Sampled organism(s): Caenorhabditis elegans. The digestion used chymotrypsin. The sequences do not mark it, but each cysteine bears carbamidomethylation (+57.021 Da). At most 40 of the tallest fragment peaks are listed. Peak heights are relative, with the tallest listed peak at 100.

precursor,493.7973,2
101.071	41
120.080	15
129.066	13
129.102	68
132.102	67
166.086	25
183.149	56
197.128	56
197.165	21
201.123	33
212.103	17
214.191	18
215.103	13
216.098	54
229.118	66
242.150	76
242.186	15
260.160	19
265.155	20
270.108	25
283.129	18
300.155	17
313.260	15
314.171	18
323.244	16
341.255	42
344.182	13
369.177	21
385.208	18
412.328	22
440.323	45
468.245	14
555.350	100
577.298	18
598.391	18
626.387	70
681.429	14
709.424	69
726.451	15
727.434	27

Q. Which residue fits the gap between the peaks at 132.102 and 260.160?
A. Observed 128.058, residue mass 128.059, matched to glutamine (Q).

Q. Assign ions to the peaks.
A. 132.102 = y(1); 260.160 = y(2); 242.186 = b(2); 341.255 = b(3); 440.323 = b(4); 555.350 = b(5); 626.387 = b(6); 727.434 = b(7); 242.150 = y(2)-18; 344.182 = y(3)-17; 323.244 = b(3)-18; 709.424 = b(7)-18; 214.191 = a(2); 313.260 = a(3); 412.328 = a(4); 598.391 = a(6); 314.171 = int VVD; 385.208 = int VVDA; 101.071 = imm(Q)

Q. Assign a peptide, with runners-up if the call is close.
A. KIVVDATQL
Est. probability: 0.99